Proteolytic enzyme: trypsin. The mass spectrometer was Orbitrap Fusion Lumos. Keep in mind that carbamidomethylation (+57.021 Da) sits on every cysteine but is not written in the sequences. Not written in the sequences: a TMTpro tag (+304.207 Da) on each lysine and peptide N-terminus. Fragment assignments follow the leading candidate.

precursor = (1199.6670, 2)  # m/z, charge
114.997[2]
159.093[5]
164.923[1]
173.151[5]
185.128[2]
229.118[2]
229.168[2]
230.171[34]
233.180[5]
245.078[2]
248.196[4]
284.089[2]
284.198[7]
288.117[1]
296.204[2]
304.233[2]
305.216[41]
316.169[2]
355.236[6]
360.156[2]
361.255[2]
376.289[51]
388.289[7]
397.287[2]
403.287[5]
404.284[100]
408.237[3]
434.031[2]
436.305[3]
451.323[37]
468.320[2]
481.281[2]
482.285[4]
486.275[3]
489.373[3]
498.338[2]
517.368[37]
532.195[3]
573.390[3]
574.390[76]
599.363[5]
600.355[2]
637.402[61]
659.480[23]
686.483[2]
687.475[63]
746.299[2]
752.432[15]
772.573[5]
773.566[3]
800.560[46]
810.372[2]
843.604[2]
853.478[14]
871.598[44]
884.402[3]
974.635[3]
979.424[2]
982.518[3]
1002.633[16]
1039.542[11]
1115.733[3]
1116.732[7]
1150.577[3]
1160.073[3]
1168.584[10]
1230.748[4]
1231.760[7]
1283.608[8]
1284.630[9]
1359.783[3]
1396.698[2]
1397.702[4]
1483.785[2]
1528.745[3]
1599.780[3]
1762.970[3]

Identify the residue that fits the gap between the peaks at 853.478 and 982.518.
The separation is 129.040, consistent with glutamate (E) at residue mass 129.043.

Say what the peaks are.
{"y1 +K": 451.323, "y2 +W": 637.402, "y3 +D": 752.432, "y4 +T": 853.478, "y5 +E": 982.518, "y6 +G": 1039.542, "y7 +E": 1168.584, "y8 +D": 1283.608, "y9 +I": 1396.698, "b1 +V": 404.284, "b2 +L": 517.368, "b3 +G": 574.390, "b4 +I": 687.475, "b5 +L": 800.560, "b6 +A": 871.598, "b7 +M": 1002.633, "b9 +ID": 1230.748, "b10 +E": 1359.783, "y7-18": 1150.577, "a1": 376.289, "a2": 489.373, "a4": 659.480, "a6": 843.604, "internal LA": 185.128, "internal ID": 229.118, "internal DE": 245.078, "internal LGI": 284.198, "internal LAM": 316.169, "internal GILA": 355.236, "W immonium": 159.093, "cleaved tag": 305.216, "b9+i": 1231.760, "y9+i": 1397.702}

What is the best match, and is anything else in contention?
VLGILAMIDEGETDWK
Estimated probability: 99%